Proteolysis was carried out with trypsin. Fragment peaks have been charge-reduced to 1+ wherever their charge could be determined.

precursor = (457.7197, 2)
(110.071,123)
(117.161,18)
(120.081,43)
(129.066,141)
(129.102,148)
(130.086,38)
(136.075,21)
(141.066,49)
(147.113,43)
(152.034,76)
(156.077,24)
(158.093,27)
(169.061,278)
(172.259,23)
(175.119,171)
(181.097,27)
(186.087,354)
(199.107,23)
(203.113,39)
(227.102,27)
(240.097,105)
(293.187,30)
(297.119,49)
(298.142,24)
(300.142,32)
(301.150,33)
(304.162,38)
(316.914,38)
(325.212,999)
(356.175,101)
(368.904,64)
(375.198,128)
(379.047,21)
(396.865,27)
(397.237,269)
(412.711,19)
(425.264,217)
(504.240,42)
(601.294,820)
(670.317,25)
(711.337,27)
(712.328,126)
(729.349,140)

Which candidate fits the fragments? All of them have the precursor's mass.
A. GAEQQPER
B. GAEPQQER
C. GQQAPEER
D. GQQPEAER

Candidate D: GQQPEAER.

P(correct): 99%
What each peak is: 175.119 y1, 304.162 y2, 375.198 y3, 504.240 y4, 601.294 y5, 301.150 y5(2+), 729.349 y6, 186.087 b2, 711.337 y6-H2O, 712.328 y6-NH3, 356.175 y6-H2O(2+), 169.061 b2-NH3, 297.119 b3-NH3, 158.093 a2, 199.107 PE-CO internal, 227.102 PE internal, 298.142 PEA internal